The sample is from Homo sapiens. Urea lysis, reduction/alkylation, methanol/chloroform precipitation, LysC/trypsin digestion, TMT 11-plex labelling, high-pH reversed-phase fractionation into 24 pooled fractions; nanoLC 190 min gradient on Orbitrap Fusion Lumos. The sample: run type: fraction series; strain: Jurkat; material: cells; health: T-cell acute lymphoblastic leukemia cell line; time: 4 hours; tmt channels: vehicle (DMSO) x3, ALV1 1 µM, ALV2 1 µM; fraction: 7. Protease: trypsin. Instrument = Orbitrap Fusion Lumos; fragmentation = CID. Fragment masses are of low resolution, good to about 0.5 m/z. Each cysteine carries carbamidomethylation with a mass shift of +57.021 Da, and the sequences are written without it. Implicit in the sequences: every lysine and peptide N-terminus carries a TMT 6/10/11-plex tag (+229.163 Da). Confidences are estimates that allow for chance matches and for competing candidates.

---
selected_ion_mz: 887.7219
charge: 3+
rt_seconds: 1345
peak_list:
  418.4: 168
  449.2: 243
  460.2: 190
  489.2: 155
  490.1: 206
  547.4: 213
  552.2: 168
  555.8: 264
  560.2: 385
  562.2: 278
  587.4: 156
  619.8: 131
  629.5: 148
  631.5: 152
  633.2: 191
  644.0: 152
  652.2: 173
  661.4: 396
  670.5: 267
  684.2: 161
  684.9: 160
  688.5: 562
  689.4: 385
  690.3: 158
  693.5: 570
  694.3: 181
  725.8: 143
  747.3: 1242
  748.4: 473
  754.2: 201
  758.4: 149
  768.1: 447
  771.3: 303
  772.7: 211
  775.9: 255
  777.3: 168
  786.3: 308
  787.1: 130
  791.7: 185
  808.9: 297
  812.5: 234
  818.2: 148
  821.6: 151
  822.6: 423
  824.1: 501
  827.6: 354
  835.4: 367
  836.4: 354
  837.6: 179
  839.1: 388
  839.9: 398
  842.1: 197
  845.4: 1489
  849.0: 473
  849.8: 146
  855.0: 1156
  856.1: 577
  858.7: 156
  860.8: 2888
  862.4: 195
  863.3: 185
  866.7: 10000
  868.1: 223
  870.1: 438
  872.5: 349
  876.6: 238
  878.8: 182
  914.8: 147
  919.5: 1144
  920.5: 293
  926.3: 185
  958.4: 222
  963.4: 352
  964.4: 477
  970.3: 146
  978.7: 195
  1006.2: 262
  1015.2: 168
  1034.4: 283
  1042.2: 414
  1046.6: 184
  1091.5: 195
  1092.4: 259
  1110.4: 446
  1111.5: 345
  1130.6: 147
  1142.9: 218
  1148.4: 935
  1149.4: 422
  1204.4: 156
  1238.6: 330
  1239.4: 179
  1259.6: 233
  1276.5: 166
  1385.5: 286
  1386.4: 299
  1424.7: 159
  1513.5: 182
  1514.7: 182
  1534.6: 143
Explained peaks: 449.2 is y4; 562.2 is y5 +L; 747.3 is y8 +GGA; 919.5 is y10 +GD; 1034.4 is y11 +D; 1148.4 is y13 +GG; 560.2 is b3 +MQA; 1110.4 is b7; 1238.6 is b8 +Q; 1385.5 is b9 +M(+15.99); 845.4 is y9-NH3; 1092.4 is b7-H2O; 748.4 is y8+i; 920.5 is y10+i; 1111.5 is b7+i; 1149.4 is y13+i; 1239.4 is b8+i; 1386.4 is b9+i
Matches:
1. MQAQM(+31.99)QMQM(+15.99)QGGDGDGGALGHHV: more likely than not
2. MQAQMQM(+31.99)QM(+15.99)QGGDGDGGALGHHV: less likely
Protein match: Septin-2 (SEPTIN2, Q15019)
Measured neutral mass: 2660.144 Da